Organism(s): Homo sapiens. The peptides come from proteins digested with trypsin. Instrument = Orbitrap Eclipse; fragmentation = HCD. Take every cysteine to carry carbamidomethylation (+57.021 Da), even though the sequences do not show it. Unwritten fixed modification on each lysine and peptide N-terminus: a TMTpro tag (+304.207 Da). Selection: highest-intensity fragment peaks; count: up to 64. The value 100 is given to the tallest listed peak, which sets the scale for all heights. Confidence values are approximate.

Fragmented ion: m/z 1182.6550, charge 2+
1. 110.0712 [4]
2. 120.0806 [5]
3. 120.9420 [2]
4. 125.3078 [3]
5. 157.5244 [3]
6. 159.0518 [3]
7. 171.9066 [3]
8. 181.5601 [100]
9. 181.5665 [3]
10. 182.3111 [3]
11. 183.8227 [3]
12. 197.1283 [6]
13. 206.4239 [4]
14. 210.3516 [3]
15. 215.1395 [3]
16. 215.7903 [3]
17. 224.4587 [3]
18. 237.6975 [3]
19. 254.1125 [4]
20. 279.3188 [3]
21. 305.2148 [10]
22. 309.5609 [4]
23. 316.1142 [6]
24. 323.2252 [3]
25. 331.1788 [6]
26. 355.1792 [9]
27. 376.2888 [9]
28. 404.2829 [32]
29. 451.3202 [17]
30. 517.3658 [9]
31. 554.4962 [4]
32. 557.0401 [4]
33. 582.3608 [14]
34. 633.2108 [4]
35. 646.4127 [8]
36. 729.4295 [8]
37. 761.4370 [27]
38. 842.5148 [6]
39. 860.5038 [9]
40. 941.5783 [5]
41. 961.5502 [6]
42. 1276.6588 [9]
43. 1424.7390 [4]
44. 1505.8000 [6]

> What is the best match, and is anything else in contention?
VLEDVTGEEFVLFMK
Probability correct: 99%

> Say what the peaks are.
451.32	y1
582.36	y2
729.43	y3
842.51	y4
941.58	y5
404.28	b1
517.37	b2
646.41	b3
761.44	b4
860.50	b5
961.55	b6
1276.66	b9
376.29	a1
316.11	int. GEE
120.08	F immonium
305.21	cleaved tag